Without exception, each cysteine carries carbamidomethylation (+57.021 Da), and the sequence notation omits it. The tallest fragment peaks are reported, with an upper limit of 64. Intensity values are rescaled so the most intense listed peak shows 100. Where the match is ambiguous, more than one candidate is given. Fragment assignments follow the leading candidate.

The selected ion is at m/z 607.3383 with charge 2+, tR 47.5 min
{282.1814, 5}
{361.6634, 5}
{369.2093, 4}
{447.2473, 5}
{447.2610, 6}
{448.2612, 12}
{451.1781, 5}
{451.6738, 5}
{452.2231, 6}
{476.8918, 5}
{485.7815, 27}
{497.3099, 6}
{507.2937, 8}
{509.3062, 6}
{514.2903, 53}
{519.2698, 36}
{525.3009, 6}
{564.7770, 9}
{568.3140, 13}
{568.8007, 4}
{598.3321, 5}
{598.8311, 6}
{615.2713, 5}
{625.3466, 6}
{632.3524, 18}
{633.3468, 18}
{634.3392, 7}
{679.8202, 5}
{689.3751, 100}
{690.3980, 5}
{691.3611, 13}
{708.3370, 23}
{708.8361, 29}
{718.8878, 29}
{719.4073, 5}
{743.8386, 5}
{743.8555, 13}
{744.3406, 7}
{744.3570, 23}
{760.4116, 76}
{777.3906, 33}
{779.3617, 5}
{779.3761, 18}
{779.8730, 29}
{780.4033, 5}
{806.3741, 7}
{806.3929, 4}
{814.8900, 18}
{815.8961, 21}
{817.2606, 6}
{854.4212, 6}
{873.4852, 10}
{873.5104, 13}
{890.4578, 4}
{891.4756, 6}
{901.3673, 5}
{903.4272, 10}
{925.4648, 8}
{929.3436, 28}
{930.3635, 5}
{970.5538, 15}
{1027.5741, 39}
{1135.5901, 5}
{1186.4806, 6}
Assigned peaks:
  282.1814 int. PIA
  485.7815 y10++
  497.3099 a6
  507.2937 b6-H2O
  514.2903 y11++
  519.2698 y5
  525.3009 b6
  598.3321 precursor-H2O++
  598.8311 precursor-NH3++
  632.3524 y6
  689.3751 y7
  760.4116 y8
  873.4852 y9
  970.5538 y10
  1027.5741 y11
Hits:
#1 SVGPIAGIVGGMR | almost certain
Mods: none
Molecular formula: C52H92N16O15S
Theoretical neutral mass: 1212.6649 Da
Precursor mass error: -2.3 ppm
Matched intensity: 44%
Protein match: F420-non-reducing hydrogenase vhc subunit A (NEF87_001639, A0ABY6HPB6)

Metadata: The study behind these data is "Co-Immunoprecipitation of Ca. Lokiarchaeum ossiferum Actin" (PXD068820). The specimen is from Candidatus Lokiarchaeum ossiferum. Sample details: material: formaldehyde-crosslinked cell lysate; treatment: anti-Lokiactin antibody pull-down; extract: immunoprecipitation, on-bead digest. Enzyme: trypsin. Instrument used: timsTOF HT.